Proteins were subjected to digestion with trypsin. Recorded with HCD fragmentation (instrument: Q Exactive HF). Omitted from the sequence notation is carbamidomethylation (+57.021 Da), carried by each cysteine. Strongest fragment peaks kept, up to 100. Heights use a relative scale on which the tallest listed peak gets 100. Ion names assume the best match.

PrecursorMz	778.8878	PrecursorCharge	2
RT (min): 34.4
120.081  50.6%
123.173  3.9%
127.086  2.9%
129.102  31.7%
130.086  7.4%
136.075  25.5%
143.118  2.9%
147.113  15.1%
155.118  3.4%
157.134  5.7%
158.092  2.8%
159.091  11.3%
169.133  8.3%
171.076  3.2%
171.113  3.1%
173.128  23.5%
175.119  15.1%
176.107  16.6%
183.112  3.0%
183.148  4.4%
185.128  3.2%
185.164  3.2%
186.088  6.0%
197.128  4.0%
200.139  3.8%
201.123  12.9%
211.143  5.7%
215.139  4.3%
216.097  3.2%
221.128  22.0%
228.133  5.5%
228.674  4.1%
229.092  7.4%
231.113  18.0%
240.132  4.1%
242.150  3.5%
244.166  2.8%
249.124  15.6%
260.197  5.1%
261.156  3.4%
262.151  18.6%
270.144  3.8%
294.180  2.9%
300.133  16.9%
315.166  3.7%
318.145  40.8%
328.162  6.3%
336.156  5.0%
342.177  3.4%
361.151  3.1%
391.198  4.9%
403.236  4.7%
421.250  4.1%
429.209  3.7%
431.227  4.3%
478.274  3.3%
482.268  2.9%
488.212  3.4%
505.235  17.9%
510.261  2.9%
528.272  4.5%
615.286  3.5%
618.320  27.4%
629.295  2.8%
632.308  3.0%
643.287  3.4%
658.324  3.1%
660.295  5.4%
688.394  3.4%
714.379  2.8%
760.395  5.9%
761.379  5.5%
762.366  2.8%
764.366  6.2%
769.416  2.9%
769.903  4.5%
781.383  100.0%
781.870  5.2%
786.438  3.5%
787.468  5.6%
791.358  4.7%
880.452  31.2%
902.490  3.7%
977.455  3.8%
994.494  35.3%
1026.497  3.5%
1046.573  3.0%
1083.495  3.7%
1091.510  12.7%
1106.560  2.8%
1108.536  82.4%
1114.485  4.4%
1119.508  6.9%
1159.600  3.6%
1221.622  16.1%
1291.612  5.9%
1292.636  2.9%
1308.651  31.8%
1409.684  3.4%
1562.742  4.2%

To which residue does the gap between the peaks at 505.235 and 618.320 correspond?
That is a gap of 113.085, so it matches leucine or isoleucine (L/I) (residue mass 113.084).

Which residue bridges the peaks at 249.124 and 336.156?
Gap 87.032: serine (S), residue mass 87.032.

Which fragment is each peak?
175.119: y1 +R; 262.151: y2 +S; 505.235: y4 +NE; 618.320: y5 +L; 781.383: y6 +Y; 880.452: y7 +V; 994.494: y8 +N; 1108.536: y9 +N; 1221.622: y10 +I; 1308.651: y11 +S; 249.124: b2 +FT; 336.156: b3 +S; 158.092: y1-NH3; 488.212: y4-NH3; 1091.510: y9-NH3; 231.113: b2-H2O; 318.145: b3-H2O; 431.227: b4-H2O; 660.295: b6-NH3; 221.128: a2; 173.128: int(SI-CO); 183.112: int(SI-H2O); 200.139: int(IN-CO); 201.123: int(SI); 228.133: int(IN); 229.092: int(NN); 315.166: int(SIN); 328.162: int(NNV); 342.177: int(INN); 391.198: int(YLN); 429.209: int(SINN); 120.081: immonium F; 136.075: immonium Y

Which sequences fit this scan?
FTSINNVYLNESR, 99%

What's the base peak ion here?
m/z 781.383 is identified as y6, representing the last 6 residues (YLNESR), charge 1+.

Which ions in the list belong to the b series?
b2 and b3.

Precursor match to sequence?
From the calculated m/z, 778.8888, an error of -1.3 ppm follows.

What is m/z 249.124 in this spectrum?
m/z 249.124 is assigned as b2, that is, the first 2 residues (FT), charge 1+.